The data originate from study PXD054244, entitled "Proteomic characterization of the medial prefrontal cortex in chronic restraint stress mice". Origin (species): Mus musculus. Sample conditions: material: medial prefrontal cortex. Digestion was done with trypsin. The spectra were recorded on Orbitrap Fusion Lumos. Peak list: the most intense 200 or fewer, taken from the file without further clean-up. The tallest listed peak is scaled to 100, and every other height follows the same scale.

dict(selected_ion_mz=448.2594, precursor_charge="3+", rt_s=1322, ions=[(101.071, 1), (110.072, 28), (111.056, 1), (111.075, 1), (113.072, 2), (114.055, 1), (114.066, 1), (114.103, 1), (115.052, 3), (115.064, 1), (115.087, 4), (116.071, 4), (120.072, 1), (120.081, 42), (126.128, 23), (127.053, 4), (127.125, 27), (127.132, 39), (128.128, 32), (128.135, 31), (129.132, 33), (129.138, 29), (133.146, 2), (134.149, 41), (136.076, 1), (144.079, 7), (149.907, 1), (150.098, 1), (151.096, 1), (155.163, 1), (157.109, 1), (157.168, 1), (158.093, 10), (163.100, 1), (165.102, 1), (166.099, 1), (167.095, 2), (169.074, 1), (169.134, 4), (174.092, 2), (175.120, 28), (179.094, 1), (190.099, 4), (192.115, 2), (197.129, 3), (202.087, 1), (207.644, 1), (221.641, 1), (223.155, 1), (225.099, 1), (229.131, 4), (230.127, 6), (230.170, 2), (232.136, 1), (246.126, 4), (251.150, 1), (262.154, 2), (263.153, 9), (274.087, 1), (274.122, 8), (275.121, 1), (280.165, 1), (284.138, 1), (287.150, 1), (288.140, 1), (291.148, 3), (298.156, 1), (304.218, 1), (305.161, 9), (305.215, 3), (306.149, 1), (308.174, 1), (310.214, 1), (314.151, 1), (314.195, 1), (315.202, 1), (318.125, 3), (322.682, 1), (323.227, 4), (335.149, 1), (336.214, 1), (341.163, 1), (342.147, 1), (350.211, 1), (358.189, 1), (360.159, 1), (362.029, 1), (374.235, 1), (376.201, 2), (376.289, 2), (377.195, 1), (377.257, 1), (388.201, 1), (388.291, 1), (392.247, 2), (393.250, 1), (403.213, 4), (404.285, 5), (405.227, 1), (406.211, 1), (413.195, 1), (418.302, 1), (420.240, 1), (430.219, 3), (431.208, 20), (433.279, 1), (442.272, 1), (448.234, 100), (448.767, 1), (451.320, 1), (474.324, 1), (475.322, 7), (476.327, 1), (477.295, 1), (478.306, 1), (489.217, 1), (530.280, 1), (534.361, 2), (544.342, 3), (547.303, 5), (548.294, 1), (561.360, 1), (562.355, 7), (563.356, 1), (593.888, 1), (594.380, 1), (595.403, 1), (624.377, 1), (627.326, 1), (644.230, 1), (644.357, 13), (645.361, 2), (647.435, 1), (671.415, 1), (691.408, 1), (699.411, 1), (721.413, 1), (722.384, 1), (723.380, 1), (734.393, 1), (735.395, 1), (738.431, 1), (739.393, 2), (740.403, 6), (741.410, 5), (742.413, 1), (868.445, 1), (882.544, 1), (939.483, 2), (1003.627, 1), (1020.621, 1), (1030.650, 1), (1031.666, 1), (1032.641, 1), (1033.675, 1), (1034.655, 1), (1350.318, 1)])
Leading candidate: (tmtpro)-VASHPVLC(cam)R - 0.99
Modified residues: a TMTpro tag on the N-terminus and carbamidomethylation on C8
Calculated mass: 1341.7512 Da
Mass error: +3.9 ppm
Share of listed intensity explained: 58%
Bond coverage: 7 of 8
Precursor neutral mass: 1341.756 Da
Order not shown by the fragments: V6-L7
Interpreted peaks: H immonium at 110.072 | H immonium+i at 111.075 | reporter at 126.128 | reporter at 127.125 | reporter at 127.132 | reporter at 128.128 | reporter at 128.135 | reporter at 129.132 | reporter at 129.138 | reporter at 133.146 | reporter at 134.149 | y1-H2O at 157.109 | y1-NH3 at 158.093 | internal PV-CO at 169.134 | y1 at 175.120 | internal PV at 197.129 | internal SH at 225.099 | internal LC(cam)-CO at 246.126 | internal LC(cam) at 274.122 | cleaved tag at 305.215 | internal PVL at 310.214 | y2-NH3 at 318.125 | y5^2 at 322.682 | y2 at 335.149 | b4^2 at 350.211 | a1 at 376.289 | b1 at 404.285 | y3-NH3 at 431.208 | b2 at 475.322 | b2+i at 476.327 | y4-NH3 at 530.280 | a3 at 534.361 | b3-H2O at 544.342 | y4 at 547.303 | b3 at 562.355 | b3+i at 563.356 | y5-NH3 at 627.326 | y5 at 644.357 | y5+i at 645.361 | a4 at 671.415 | b4 at 699.411 | y7 at 868.445 | y8 at 939.483